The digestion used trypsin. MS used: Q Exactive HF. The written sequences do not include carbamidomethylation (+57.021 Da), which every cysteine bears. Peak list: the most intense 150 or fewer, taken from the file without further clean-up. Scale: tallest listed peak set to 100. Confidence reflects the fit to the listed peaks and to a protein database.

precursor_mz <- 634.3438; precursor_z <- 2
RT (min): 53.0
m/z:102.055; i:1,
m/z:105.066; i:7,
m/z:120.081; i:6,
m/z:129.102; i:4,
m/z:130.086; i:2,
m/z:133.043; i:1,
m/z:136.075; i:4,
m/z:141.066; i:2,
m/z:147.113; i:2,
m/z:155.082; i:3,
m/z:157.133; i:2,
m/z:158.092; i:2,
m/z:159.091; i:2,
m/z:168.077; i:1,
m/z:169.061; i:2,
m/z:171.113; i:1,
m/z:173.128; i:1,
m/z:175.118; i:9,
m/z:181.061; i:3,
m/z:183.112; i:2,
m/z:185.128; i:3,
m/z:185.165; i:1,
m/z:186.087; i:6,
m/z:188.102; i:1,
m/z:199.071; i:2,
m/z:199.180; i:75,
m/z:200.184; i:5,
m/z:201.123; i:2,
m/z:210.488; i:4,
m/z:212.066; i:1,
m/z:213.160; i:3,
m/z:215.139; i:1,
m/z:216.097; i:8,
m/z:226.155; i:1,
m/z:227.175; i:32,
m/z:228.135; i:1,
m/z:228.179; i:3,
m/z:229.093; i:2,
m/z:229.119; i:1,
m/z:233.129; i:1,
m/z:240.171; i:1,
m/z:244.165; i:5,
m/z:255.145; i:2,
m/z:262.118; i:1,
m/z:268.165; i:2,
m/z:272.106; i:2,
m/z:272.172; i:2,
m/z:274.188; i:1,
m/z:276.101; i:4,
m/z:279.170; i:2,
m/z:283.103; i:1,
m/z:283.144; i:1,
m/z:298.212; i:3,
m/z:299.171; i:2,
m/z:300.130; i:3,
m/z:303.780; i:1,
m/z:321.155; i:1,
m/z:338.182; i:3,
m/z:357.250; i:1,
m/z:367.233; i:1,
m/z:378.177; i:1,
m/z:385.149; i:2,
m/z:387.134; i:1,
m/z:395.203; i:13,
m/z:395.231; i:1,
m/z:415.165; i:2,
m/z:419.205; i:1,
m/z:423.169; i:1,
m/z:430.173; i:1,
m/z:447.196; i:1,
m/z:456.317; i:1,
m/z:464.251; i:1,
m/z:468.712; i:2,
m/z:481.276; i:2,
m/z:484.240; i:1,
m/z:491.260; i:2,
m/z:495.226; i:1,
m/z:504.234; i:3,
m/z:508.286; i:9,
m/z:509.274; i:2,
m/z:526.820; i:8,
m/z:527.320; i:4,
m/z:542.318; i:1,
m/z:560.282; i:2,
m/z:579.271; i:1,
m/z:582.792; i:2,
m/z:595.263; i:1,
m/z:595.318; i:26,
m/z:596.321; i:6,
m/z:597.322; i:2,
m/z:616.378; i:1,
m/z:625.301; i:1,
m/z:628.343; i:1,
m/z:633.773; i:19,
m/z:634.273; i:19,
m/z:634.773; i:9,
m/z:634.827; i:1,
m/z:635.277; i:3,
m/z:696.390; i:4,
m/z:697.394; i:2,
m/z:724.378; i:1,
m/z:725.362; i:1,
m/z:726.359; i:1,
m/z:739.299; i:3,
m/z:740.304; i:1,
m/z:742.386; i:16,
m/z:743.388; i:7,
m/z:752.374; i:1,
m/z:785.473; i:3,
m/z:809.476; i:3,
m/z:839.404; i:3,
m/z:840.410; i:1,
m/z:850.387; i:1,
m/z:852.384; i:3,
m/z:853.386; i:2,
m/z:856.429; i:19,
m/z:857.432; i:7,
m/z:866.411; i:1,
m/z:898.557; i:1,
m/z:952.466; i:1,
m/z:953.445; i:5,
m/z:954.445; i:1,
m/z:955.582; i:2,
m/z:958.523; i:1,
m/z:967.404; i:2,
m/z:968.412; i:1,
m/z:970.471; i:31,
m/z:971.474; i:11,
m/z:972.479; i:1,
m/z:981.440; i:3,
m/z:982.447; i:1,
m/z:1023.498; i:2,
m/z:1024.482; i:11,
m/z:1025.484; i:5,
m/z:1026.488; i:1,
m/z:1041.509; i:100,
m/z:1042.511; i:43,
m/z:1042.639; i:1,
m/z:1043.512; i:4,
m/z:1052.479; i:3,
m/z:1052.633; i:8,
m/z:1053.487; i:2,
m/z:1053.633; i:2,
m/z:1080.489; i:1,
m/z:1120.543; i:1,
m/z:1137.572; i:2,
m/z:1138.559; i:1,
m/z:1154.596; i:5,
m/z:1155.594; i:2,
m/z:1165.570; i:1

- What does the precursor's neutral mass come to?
  1266.673 Da, from (m/z − 1.00728) × 2.

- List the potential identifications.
  LIANNFSLGYR [secure, 99%]

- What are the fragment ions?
  120.081 [Imm-F] | 136.075 [Imm-Y] | 157.133 [IA-28 internal] | 158.092 [y1-17] | 171.113 [LG internal] | 173.128 [SL-28 internal] | 175.118 [y1] | 183.112 [SL-18 internal] | 185.128 [IA internal] | 186.087 [AN internal] | 199.180 [a2] | 200.184 [a2 M+1] | 201.123 [SL internal] | 227.175 [b2] | 228.179 [b2 M+1] | 229.093 [NN internal] | 262.118 [NF internal] | 298.212 [b3] | 299.171 [IAN internal] | 300.130 [ANN internal] | 321.155 [y2-17] | 338.182 [y2] | 378.177 [y3-17] | 395.203 [y3] | 395.231 [b4-17] | 447.196 [ANNF internal] | 491.260 [y4-17] | 508.286 [y4] | 509.274 [b5-17] | 595.318 [y5] | 596.321 [y5 M+1] | 597.322 [y5 M+2] | 724.378 [y6-18] | 725.362 [y6-17] | 742.386 [y6] | 743.388 [y6 M+1] | 839.404 [y7-17] | 840.410 [y7-17 M+1] | 856.429 [y7] | 857.432 [y7 M+1] | 952.466 [y8-18] | 953.445 [y8-17] | 954.445 [y8-17 M+1] | 970.471 [y8] | 971.474 [y8 M+1] | 972.479 [y8 M+2] | 1023.498 [y9-18] | 1024.482 [y9-17] | 1025.484 [y9-17 M+1] | 1026.488 [y9-17 M+2] | 1041.509 [y9] | 1042.511 [y9 M+1] | 1043.512 [y9 M+2] | 1137.572 [y10-17] | 1154.596 [y10] | 1155.594 [y10 M+1]

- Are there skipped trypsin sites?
  No site was missed.

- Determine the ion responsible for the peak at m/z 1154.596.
  m/z 1154.596 = y10; the last 10 residues (IANNFSLGYR), charge 1+.

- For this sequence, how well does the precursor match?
  The deviation from the calculated m/z of 634.3433 is +0.8 ppm.